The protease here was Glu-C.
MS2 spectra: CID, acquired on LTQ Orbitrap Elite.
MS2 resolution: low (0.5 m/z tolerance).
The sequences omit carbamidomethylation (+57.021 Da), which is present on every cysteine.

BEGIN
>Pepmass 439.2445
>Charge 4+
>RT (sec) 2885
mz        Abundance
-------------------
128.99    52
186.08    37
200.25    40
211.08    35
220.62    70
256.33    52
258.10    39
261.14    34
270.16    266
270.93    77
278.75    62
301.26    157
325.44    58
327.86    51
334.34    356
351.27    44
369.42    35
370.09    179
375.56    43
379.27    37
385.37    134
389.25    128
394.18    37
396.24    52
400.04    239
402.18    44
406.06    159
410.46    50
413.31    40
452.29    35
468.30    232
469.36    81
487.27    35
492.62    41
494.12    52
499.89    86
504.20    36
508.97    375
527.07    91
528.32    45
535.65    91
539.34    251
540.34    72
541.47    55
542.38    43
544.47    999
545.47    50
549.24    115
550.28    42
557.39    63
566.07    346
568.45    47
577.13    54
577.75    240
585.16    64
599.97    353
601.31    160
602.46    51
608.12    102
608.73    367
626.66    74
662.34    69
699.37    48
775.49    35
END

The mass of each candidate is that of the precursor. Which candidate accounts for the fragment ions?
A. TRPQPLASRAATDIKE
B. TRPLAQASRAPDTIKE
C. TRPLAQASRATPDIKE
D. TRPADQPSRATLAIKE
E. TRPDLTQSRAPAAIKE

Pick C, TRPLAQASRATPDIKE.

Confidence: secure
Identified fragments: [(270.16, "b5^2"), (301.26, "y5^2"), (334.34, "b6^2"), (370.09, "b7^2"), (385.37, "b11^3"), (389.25, "y3"), (406.06, "y11^3"), (413.31, "b8^2"), (468.30, "b4"), (469.36, "b4 13C"), (499.89, "y14^3 or y9-18^2"), (504.20, "y4"), (508.97, "y9^2"), (527.07, "b10^2"), (539.34, "b5"), (540.34, "b5 13C"), (544.47, "y10^2"), (577.75, "b11^2"), (601.31, "y5"), (602.46, "y5 13C"), (608.73, "y11^2")]